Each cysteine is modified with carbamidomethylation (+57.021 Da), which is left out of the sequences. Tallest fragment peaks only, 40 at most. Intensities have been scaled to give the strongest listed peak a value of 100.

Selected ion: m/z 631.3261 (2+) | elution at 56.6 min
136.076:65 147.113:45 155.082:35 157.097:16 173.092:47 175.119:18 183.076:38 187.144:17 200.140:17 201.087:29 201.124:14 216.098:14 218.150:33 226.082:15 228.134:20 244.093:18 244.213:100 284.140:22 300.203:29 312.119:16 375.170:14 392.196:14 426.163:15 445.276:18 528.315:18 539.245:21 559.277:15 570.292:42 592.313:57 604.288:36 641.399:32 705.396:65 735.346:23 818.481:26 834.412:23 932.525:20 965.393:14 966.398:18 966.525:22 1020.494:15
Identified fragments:
y1 147.113
a2 173.092
b2-H2O 183.076
y2-H2O 200.140
b2 201.087
y2-NH3 201.124
y2 218.150
b3-H2O 312.119
IM(ox)N internal 375.170
b4-H2O 426.163
y4 445.276
y5-CH4SO 528.315
b5-H2O 539.245
y5 592.313
y6-CH4SO 641.399
y6 705.396
y7 818.481
y8 932.525
Peptide: EAENLIM(ox)NIAK
Confidence in the match: very high, 99%
Explained intensity: 47%
From protein: arginine--tRNA ligase (EHI_127020, C4LWX7)
Precursor neutral mass: 1260.638 Da
Stretches of unproven order: E1-A2, N8-I9

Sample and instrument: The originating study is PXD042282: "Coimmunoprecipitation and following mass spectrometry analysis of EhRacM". The sample derives from Entamoeba histolytica HM-1:IMSS. Experimental condition: strain: HM-1:IMSS; material: trophozoites; genotype: HA-EhRacM overexpression; treatment: DSP crosslinking; medium: BIS medium; extract: anti-HA co-immunoprecipitation eluate. Protease for the digest: trypsin. Spectra were acquired on Orbitrap Fusion Lumos.